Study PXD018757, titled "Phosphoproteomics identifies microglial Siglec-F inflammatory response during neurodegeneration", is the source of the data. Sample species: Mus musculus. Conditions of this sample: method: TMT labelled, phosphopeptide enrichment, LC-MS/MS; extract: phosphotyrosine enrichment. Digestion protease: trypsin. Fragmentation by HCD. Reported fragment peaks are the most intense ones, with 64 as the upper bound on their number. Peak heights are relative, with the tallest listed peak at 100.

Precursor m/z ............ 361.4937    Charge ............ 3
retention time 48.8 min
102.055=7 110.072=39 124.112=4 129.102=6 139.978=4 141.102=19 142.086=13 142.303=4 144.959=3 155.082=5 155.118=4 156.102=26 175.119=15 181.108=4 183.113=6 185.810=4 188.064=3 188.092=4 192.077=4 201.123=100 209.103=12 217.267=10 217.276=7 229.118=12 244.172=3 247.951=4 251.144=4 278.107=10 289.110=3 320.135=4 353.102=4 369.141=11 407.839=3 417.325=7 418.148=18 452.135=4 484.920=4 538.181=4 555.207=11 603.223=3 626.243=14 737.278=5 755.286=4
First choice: DIVEAHY[Phospho]R (99%)
Modified residues: phosphorylation on Y7 | Formula: C44H68N13O17P | Calculated mass: 1081.4594 Da | Share of listed intensity explained: 62% | Backbone bonds with an ion: 6 of 7 | Measured neutral mass: 1081.459 Da
Assignments: 102.055 = imm. E | 110.072 = imm. H | 175.119 = y1 | 181.108 = internal AH-CO | 201.123 = a2 | 209.103 = internal AH | 229.118 = b2 | 278.107 = y3(2+) | 369.141 = y5-H2O(2+) | 418.148 = y2 | 452.135 = internal AHY[Phospho] | 538.181 = y3-NH3 | 555.207 = y3 | 626.243 = y4 | 737.278 = y5-H2O | 755.286 = y5